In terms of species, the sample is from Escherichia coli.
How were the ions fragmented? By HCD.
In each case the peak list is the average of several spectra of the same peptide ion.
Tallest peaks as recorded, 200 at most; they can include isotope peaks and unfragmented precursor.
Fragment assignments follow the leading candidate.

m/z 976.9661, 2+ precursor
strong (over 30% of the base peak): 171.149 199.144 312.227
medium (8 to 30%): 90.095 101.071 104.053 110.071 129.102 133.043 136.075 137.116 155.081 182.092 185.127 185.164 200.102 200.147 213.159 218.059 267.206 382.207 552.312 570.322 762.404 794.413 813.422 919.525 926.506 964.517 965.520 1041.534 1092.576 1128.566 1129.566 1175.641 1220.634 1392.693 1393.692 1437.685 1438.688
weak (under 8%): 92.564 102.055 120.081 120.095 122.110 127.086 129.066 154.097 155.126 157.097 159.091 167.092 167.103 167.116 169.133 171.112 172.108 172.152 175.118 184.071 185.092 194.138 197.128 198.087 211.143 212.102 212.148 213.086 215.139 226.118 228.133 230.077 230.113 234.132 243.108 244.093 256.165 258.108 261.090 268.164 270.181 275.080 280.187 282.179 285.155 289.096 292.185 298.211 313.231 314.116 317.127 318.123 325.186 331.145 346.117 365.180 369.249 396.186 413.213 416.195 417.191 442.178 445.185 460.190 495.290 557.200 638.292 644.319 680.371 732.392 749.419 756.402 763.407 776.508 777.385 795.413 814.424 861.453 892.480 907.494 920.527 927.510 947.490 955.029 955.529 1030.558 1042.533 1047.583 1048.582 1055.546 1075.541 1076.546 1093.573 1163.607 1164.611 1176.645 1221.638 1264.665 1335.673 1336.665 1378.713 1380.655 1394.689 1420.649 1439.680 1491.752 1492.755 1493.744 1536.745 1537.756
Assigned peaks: 101.07 a(1), 102.06 Imm-E, 104.05 Imm-M, 159.09 Imm-W, 167.12 y(1)-H2O, 172.11 a(2), 182.09 b(2)-H2O, 185.13 y(1), 200.10 b(2), 298.21 y(2), 314.12 b(3)-NH3, 331.15 b(3), 442.18 b(4)-H2O, 460.19 b(4), 495.29 y(4)-H2O, 552.31 y(5)-H2O, 557.20 b(5)-H2O, 570.32 y(5), 756.40 y(6), 813.42 y(7), 814.42 y(7) M+1, 926.51 y(8), 927.51 y(8) M+1, 1041.53 y(9), 1042.53 y(9) M+1, 1128.57 y(10), 1129.57 y(10) M+1, 1264.67 y(11), 1378.71 y(12)
Candidate peptides:
1. QAMEDNK[Label:13C(6)15N(2)]SDIGWGSQIR[Label:13C(6)15N(4)] (99%)
Mods: a heavy SILAC label on K7 and a heavy SILAC label on R17
Intensity explained: 21%
Source protein: Peptide chain release factor RF2 (prfB, P07012)
Taxon: Escherichia coli
Order taken from the database: Q1-A2, G13-Q15